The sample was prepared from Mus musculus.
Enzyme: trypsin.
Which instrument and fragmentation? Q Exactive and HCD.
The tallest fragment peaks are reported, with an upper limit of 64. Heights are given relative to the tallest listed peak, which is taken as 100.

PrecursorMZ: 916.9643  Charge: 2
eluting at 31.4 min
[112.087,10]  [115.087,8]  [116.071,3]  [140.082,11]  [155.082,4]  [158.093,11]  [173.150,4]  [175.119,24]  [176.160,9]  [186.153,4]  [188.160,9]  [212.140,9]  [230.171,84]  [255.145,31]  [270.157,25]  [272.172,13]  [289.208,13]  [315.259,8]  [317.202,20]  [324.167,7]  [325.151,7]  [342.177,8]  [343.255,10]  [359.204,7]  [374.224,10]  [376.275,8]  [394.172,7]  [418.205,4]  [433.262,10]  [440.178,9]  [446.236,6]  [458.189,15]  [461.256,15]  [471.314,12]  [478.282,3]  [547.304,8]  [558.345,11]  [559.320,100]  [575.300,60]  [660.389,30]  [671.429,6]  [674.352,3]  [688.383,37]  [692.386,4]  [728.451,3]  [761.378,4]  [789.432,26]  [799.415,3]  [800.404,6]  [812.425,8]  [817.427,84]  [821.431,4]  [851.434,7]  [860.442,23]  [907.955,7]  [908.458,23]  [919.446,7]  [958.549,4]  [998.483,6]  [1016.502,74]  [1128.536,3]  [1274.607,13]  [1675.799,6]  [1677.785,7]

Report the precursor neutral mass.
The calculation (m/z − 1.00728) × 2 returns 1831.914 Da.

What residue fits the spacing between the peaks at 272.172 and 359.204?
The observed gap, 87.032, agrees with the residue mass of serine (S), 87.032.

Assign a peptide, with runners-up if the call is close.
(+229.16)-SGSNLEPGTSDLSSPR
Match confidence: 99%
Alternatives: nothing close

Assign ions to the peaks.
imm. R-NH3 = 112.087; PG internal = 155.082; y_1-NH3 = 158.093; y_1 = 175.119; intact tag = 230.171; y_2-NH3 = 255.145; y_2 = 272.172; a_1 = 289.208; b_1 = 317.202; y_3-NH3 = 342.177; y_3 = 359.204; b_2 = 374.224; a_3 = 433.262; y_4 = 446.236; PGTSD internal = 458.189; b_3 = 461.256; a_4 = 547.304; y_5 = 559.320; b_4 = 575.300; a_5 = 660.389; y_6 = 674.352; b_5 = 688.383; y_7 = 761.378; a_6 = 789.432; b_6-H2O = 799.415; b_6-NH3 = 800.404; b_6 = 817.427; precursor-H2O^2 = 907.955; precursor-NH3^2 = 908.458; y_9 = 919.446; y_10-H2O = 998.483; y_10 = 1016.502; b_11 = 1274.607

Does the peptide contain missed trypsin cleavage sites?
No missed cleavages.

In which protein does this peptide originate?
Protein phosphatase 1 regulatory subunit 3A (Ppp1r3a, Q99MR9), residues 581 to 596.